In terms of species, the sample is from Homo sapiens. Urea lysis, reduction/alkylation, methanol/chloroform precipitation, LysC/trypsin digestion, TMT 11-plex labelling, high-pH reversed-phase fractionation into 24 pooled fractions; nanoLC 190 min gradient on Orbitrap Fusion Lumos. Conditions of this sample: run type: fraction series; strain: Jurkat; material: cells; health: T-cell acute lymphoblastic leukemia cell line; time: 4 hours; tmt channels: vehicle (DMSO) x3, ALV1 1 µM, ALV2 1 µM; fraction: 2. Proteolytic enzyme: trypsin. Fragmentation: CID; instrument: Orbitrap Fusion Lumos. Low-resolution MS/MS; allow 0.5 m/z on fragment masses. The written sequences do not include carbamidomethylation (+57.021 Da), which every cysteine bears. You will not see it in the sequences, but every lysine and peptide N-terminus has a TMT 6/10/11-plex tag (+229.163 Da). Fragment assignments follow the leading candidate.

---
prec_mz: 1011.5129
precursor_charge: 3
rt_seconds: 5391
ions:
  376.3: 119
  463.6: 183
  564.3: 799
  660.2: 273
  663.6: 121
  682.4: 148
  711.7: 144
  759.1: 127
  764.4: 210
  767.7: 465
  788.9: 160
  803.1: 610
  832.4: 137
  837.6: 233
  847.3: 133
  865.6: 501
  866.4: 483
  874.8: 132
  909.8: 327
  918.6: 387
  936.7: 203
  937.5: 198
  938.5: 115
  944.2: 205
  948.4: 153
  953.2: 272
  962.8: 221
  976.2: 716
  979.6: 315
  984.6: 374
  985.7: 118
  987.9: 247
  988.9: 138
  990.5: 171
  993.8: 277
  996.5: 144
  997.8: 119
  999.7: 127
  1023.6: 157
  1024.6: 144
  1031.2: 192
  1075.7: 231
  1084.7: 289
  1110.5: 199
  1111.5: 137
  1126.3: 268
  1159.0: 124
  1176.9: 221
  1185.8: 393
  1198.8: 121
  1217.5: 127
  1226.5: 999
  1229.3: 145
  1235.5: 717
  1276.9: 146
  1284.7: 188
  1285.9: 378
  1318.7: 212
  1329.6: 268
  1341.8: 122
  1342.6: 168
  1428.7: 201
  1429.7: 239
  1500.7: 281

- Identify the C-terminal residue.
  K, lysine.

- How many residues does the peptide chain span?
  Residues: 26.

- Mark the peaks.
  y1 at 376.3; y3 at 564.3; y4 at 663.6; y5 at 764.4; y6 at 865.6; y7 at 936.7; y8 at 1023.6; y9 at 1110.5; y11 at 1284.7; y12 at 1341.8; y13 at 1428.7; b4 at 682.4; b10 at 1318.7; b12++ at 767.7; b13++ at 803.1; b15++ at 874.8; b16++ at 918.6; b20++ at 1084.7; b22++ at 1185.8; b23++ at 1235.5; b24++ at 1285.9; b14-H2O++ at 837.6; b20-H2O++ at 1075.7; b18-H2O++ or b7-NH3 at 996.5; y9 M+1 at 1111.5

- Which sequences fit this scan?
    VEHSPFSSFASQASGSSSSATTVTSK (confidence 99%)

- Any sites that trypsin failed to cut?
  Zero.

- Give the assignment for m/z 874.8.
  At m/z 874.8 the ion is b15++, which denotes the first 15 residues (VEHSPFSSFASQASG), charge 2+.